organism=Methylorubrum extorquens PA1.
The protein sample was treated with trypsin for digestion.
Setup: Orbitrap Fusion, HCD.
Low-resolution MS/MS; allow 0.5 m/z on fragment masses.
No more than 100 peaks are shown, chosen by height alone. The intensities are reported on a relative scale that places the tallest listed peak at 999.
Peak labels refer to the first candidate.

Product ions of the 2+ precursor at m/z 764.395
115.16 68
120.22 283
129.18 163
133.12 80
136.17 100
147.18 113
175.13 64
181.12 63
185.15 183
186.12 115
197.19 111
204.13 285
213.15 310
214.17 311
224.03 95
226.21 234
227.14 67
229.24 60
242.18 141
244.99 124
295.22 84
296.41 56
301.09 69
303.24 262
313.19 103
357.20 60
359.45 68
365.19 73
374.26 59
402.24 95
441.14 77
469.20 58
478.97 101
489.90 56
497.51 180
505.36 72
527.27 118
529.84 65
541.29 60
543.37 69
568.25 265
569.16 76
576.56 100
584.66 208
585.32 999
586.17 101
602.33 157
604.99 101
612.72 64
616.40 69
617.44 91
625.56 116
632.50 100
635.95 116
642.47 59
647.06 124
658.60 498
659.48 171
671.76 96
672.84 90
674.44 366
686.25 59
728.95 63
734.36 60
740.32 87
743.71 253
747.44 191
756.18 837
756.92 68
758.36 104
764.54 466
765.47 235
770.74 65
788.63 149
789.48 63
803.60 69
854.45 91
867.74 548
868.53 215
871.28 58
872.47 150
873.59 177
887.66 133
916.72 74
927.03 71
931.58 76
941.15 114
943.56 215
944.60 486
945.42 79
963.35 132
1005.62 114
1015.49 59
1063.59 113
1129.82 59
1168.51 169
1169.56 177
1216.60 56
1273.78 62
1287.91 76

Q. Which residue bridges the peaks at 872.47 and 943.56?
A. Measured gap 71.09 versus residue mass 71.04: a match to alanine (A).

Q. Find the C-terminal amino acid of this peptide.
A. That is arginine (R).

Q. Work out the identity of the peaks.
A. 175.13 (y1), 543.37 (y5), 872.47 (y8), 943.56 (y9), 1168.51 (y11), 658.60 (y12^2), 213.15 (b2), 585.32 (b5), 854.45 (y8-H2O), 568.25 (b5-NH3), 185.15 (a2), 120.22 (imm F), 569.16 (b5-NH3 13C), 586.17 (b5 13C)

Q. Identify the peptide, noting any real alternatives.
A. LVFPQAEAEAAPER, probability 98%

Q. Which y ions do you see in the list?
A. y1, y5, y8, y9, y11 and y12.

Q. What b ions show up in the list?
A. b2 and b5.